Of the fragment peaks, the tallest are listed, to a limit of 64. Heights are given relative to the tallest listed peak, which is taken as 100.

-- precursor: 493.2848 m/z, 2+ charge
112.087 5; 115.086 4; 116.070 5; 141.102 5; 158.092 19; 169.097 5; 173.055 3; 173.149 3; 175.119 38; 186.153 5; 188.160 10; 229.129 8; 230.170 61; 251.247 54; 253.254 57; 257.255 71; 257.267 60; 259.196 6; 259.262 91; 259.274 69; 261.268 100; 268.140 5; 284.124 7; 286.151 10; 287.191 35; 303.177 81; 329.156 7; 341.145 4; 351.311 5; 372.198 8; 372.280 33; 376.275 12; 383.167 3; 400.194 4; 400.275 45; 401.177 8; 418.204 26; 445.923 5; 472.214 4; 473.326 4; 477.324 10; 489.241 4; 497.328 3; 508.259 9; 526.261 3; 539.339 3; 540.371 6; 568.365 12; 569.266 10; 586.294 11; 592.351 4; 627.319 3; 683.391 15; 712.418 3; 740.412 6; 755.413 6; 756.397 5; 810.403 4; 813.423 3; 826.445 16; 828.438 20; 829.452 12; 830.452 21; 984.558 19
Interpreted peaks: [(175.119, "y1 +R"), (303.177, "y3 +GA"), (418.204, "y4 +N[Deamidated]"), (489.241, "y5 +A"), (586.294, "y6 +P"), (287.191, "b1 +[TMT6plex]-G"), (400.275, "b2 +L"), (497.328, "b3 +P"), (568.365, "b4 +A"), (683.391, "b5 +N[Deamidated]"), (740.412, "b6 +G"), (158.092, "y1-NH3"), (229.129, "y2-NH3"), (286.151, "y3-NH3"), (400.194, "y4-H2O"), (401.177, "y4-NH3"), (472.214, "y5-NH3"), (569.266, "y6-NH3"), (259.196, "a1"), (372.280, "a2"), (540.371, "a4"), (712.418, "a6"), (284.124, "PAN[Deamidated] internal"), (341.145, "PAN[Deamidated]G internal"), (112.087, "R-NH3 immonium"), (230.170, "intact tag")]
Suggested sequence: [TMT6plex]-GLPAN[Deamidated]GAR
Probability correct: 0.99
Mods: a TMT 6/10/11-plex tag on the N-terminus and deamidation on N5 | Chemical formula: C39[13C]4H73N12[15N]O13 | Bond coverage: 7 of 7 | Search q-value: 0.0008 | Protein: Attractin (MGAL_10B049676, A0A8B6G760) | Organism: Mytilus galloprovincialis | Measured neutral mass: 984.555 Da

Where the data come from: Sampled organism(s): Mytilus galloprovincialis. Sample details: material: oocytes; multiplexed conditions: seawater control, DMSO 1.5 M, ethylene glycol 1.5 M, each cryoprotectant with flash freezing or monitored slow freezing; fraction: 3. Digestion protease: trypsin. Spectra were acquired on LTQ Orbitrap Elite.